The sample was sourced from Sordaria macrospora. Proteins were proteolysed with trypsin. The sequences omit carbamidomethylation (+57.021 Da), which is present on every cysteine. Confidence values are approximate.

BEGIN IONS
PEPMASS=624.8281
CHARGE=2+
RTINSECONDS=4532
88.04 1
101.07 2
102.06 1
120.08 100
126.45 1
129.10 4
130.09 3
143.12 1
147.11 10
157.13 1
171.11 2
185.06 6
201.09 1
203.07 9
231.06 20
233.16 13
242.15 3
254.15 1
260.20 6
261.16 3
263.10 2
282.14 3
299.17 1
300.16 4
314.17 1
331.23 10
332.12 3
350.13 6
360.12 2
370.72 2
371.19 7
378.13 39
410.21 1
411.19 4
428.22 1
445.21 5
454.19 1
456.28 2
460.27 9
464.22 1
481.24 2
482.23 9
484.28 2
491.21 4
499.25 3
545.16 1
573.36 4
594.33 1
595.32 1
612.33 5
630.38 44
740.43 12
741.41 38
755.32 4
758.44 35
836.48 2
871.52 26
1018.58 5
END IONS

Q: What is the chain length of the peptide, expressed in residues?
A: It has 11 residues.

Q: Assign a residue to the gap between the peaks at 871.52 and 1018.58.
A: The distance between the peaks is 147.06, which fits the residue mass of phenylalanine (F), 147.07.

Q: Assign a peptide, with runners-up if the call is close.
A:
* DDFIQGLEALK | 0.99

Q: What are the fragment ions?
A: a1 (88.04); imm Q (101.07); imm E (102.06); imm F (120.08); y1-H2O (129.10); y1-NH3 (130.09); int(GL-CO) (143.12); y1 (147.11); int(GL) (171.11); int(EA) (201.09); a2 (203.07); b2 (231.06); int(FI-CO) (233.16); int(IQ) (242.15); y2 (260.20); int(FI) (261.16); int(DF) (263.10); int(GLE-H2O) (282.14); int(IQG) (299.17); int(GLE) (300.16); int(LEA) (314.17); y3 (331.23); a3 (350.13); b3-H2O (360.12); y7-H2O 2+ (370.72); int(GLEA) (371.19); b3 (378.13); int(QGLE) (428.22); y4 (460.27); b4 (491.21); y5 (573.36); y6 (630.38); y7-H2O (740.43); y7-NH3 (741.41); y7 (758.44); y8 (871.52); y9 (1018.58)

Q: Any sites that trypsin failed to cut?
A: Zero missed sites.

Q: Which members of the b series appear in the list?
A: b2, b3 and b4.